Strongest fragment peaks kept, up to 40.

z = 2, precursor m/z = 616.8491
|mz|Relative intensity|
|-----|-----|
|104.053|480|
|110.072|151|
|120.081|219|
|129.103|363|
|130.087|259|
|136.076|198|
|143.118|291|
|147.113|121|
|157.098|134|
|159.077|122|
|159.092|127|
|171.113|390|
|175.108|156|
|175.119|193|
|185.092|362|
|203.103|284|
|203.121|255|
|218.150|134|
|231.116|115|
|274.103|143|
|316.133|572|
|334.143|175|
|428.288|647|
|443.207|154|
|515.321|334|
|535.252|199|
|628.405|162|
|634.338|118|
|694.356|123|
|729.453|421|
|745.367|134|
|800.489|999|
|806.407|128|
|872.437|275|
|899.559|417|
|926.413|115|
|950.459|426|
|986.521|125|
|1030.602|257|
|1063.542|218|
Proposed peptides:
  TTMVATLSPLAK 99%
PTMs: none | Chemical formula: C54H97N13O17S | Precursor mass error: -0.8 ppm | Backbone bonds with an ion: 9 of 11 | From protein: Kinesin-like protein (Tb08.26A17.630, Q57XC6) | Protein positions: 447-458 | Residues whose order the peaks leave open: P9-L10
Assigned peaks:
immonium M	104.053
y1-18	129.103
y1-17	130.087
internal-VA-28	143.118
y1	147.113
internal-VA	171.113
a2	175.108
b2-18	185.092
b2	203.103
internal-MV-28	203.121
y2	218.150
internal-MV	231.116
b3-18	316.133
b3	334.143
y4	428.288
y5	515.321
y6	628.405
y7	729.453
y8	800.489
y9	899.559
y10	1030.602

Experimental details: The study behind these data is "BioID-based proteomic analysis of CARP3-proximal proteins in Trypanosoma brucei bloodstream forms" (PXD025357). Source species: Trypanosoma brucei. The study asks which proteins lie close to the flagellar tip protein CARP3, which is needed for social motility and tsetse fly salivary gland colonization in Trypanosoma brucei. Proteins were proteolysed with trypsin. Data acquired on Q Exactive. Charge deconvolution was applied to those fragments whose charge was readable.